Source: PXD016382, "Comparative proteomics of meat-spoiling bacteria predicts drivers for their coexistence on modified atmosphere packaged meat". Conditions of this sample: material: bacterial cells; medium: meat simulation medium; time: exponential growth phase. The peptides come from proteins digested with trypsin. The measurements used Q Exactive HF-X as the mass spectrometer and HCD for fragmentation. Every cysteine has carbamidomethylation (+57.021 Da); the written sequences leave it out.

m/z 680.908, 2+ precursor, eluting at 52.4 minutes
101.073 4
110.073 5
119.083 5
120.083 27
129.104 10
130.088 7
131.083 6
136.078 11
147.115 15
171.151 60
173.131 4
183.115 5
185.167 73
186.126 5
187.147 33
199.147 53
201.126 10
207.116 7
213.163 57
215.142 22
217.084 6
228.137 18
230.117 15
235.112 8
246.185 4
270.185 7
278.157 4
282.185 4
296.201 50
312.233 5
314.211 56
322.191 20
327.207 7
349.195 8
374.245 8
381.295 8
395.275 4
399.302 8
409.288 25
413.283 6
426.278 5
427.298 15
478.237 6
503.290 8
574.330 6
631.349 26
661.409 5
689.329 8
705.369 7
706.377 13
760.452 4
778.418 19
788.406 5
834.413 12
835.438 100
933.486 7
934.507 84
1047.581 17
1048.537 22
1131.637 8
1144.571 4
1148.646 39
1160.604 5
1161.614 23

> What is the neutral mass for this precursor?
Using (m/z − 1.00728) × 2, the mass is 1359.801 Da.

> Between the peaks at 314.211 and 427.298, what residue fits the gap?
Here the gap is 113.087, a match for leucine or isoleucine (L/I) with its residue mass of 113.084.

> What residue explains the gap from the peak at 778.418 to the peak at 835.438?
Observed 57.020, residue mass 57.021, matched to glycine (G).

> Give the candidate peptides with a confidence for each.
IVTIVGFGAEQVK
Conf.: firm, 99%
Alternative assignments: none

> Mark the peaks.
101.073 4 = immonium Q
110.073 5 = ?
119.083 5 = ?
120.083 27 = immonium F
129.104 10 = y1-H2O
130.088 7 = y1-NH3
131.083 6 = ?
136.078 11 = ?
147.115 15 = y1
171.151 60 = ?
173.131 4 = int. VT-CO
183.115 5 = int. VT-H2O
185.167 73 = a2
186.126 5 = ?
187.147 33 = int. TI-CO
199.147 53 = ?
201.126 10 = int. VT
207.116 7 = ?
213.163 57 = b2
215.142 22 = int. TI
217.084 6 = ?
228.137 18 = int. QV
230.117 15 = ?
235.112 8 = ?
246.185 4 = y2
270.185 7 = int. IVG
278.157 4 = ?
282.185 4 = ?
296.201 50 = b3-H2O
312.233 5 = ?
314.211 56 = b3
322.191 20 = ?
327.207 7 = ?
349.195 8 = ?
374.245 8 = y3
381.295 8 = ?
395.275 4 = ?
399.302 8 = a4
409.288 25 = b4-H2O
413.283 6 = int. VTIV
426.278 5 = ?
427.298 15 = b4
478.237 6 = ?
503.290 8 = y4
574.330 6 = y5
631.349 26 = y6
661.409 5 = ?
689.329 8 = ?
705.369 7 = ?
706.377 13 = ?
760.452 4 = ?
778.418 19 = y7
788.406 5 = ?
834.413 12 = ?
835.438 100 = y8
933.486 7 = ?
934.507 84 = y9
1047.581 17 = ?
1048.537 22 = ?
1131.637 8 = ?
1144.571 4 = ?
1148.646 39 = y11
1160.604 5 = ?
1161.614 23 = ?
Probably mixed in: VVLNVENLEAMK [z=2] - 199.147 = b2, 278.157 = y2, 312.233 = b3, 349.195 = y3, 426.278 = b4, 478.237 = y4, 705.369 = y6, 834.413 = y7, 933.486 = y8